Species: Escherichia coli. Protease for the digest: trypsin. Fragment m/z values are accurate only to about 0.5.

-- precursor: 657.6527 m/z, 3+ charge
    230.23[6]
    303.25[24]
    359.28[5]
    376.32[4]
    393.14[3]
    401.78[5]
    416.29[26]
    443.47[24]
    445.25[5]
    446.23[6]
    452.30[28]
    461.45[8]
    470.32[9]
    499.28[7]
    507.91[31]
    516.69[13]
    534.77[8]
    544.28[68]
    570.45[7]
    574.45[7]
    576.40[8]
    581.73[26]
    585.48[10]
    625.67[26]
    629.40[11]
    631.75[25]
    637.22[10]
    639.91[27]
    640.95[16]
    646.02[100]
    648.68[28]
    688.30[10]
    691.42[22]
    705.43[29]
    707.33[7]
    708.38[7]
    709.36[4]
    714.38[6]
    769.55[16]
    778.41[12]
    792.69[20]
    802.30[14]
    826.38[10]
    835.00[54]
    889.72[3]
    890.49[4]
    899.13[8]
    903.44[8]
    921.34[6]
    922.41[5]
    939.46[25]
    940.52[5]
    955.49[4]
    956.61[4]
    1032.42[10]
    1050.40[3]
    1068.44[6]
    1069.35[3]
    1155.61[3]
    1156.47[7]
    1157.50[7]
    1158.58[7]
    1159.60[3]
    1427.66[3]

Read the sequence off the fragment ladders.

Neutral precursor mass: 1969.936 Da, from m/z 657.6527 at charge 3+.

y ladder (C-terminus first), start = water + proton (19.018):
y2 303.25: +284.23 = tentatively F + H, or H + M(+15.99), or Q + R, order unknown
y3 416.29: +113.04 = L/I
y4 544.28: +127.99 = Q
y5 691.42: +147.14 = F
y6 792.69: +101.27 = T
y7 939.46: +146.77 = perhaps F, or M(+15.99)
y8 1068.44: +128.98 = E
Gap between the last y ion and the whole peptide (MH+): 902.50 = a gap, not read here

Reading the b ions from the N-terminus, with a proton (1.007) as the start:
b2 446.23: +445.22 = tentatively D + T, or E + S, after taking off the terminal +229.16, order unknown
b3 574.45: +128.22 = Q
b4 688.30: +113.85 = N
b5 802.30: +114.00 = N
b6 903.44: +101.14 = T
b7 1032.42: +128.98 = E
b(n) 1427.66: +395.24 = a gap, not read here

From these steps alone: {445.22}QNNTE{146.77}TFQL{284.23}. Any L could be I.

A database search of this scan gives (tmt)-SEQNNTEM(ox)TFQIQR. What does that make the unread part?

The gap of 445.22 is (tmt)-SE, calculated 445.238.
The gap of 146.77 is M(ox), calculated 147.035.
The gap of 284.23 is QR, calculated 284.160.
Its calculated mass is 1969.937 Da, and the precursor gives 1969.936.

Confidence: secure
Peak assignments: 303.25 y2; 416.29 y3; 544.28 y4; 691.42 y5; 792.69 y6; 939.46 y7; 470.32 y7^2; 1068.44 y8; 534.77 y8^2; 585.48 y9^2; 446.23 b2; 574.45 b3; 688.30 b4; 802.30 b5; 903.44 b6; 452.30 b6^2; 1032.42 b7; 516.69 b7^2; 1427.66 b10; 714.38 b10^2; 778.41 b11^2; 835.00 b12^2; 899.13 b13^2; 461.45 y7-18^2; 576.40 y9-18^2; 507.91 b7-18^2; 631.75 b9-18^2; 705.43 b10-18^2; 769.55 b11-18^2; 940.52 y7 M+1; 1069.35 y8 M+1